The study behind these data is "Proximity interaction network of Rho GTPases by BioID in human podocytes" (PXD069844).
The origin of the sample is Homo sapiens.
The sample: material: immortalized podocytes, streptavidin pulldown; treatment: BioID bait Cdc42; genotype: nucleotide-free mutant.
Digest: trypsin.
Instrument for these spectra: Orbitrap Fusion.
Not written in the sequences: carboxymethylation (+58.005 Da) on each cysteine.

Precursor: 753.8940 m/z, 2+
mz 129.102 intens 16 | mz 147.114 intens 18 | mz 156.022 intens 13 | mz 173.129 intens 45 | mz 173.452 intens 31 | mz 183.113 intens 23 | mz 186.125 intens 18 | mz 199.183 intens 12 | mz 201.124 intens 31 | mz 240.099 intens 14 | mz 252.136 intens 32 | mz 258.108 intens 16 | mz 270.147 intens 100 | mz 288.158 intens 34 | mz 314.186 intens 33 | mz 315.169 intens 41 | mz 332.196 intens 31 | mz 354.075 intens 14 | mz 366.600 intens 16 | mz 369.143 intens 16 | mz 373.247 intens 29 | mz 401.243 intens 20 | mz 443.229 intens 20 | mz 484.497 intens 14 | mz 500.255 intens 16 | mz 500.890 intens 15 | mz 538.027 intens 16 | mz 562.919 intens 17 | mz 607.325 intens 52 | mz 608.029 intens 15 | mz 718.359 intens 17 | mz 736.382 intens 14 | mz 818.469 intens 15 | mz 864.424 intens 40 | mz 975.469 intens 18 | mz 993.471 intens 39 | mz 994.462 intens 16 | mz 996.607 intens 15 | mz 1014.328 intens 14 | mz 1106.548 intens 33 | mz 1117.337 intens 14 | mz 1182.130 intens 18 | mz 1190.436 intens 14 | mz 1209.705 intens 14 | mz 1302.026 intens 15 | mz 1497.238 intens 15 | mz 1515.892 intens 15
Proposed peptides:
  ISSLLEEQFQQGK - secure
Molecular formula: C66H107N17O23
Theoretical neutral mass: 1505.7726 Da
Bonds covered: 8 of 12
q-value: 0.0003
From protein: Small ribosomal subunit protein eS8 (RPS8, P62241)
Residues: 158-170
Organism: Homo sapiens
Measured neutral mass: 1505.773 Da
Order not fixed by the main ion series: I1-S2, E7-Q8, F9-Q10, Q11-G12
Labelled peaks:
y1-H2O	129.102
y1	147.114
a2	173.129
b2-H2O	183.113
y2-H2O	186.125
b2	201.124
b3-H2O	270.147
b3	288.158
y3-H2O	314.186
y3-NH3	315.169
y3	332.196
a4	373.247
b4	401.243
y4-NH3	443.229
y5	607.325
y6-NH3	718.359
y7	864.424
y8-H2O	975.469
y8	993.471
y9	1106.548